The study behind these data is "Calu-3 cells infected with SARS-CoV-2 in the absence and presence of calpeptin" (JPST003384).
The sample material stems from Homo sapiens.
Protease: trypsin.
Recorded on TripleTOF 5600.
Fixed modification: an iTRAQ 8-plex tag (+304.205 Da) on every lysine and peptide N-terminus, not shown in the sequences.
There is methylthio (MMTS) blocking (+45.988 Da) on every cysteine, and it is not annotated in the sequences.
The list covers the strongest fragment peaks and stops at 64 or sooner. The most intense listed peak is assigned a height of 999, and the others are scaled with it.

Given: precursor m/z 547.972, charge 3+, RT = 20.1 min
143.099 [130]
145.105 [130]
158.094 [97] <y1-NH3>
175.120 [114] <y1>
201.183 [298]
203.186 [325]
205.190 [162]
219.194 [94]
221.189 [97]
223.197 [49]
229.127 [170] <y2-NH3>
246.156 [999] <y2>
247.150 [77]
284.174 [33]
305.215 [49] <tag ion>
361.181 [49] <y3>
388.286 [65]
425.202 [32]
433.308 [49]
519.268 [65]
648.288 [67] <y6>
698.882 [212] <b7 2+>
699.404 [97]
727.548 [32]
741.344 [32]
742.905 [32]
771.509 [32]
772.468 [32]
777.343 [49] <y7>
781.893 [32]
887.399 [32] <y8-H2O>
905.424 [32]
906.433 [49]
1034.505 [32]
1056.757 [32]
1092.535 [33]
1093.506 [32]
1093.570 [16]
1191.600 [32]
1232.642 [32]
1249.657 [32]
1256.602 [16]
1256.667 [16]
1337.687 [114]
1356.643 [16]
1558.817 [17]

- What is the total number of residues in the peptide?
  Length: 9 residues.

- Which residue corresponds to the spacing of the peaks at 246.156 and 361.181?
  A residue mass of 115.027, that of aspartate (D), matches the observed gap of 115.025.

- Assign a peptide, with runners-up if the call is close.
  KQEESADAR [firm, 99%]

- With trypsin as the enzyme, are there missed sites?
  1 skipped, after K1.

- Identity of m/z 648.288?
  The ion at m/z 648.288 is y6, corresponding to the last 6 residues (ESADAR), charge 1+.

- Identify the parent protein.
  Protein flightless-1 homolog (FLII, Q13045), residues 459 to 467.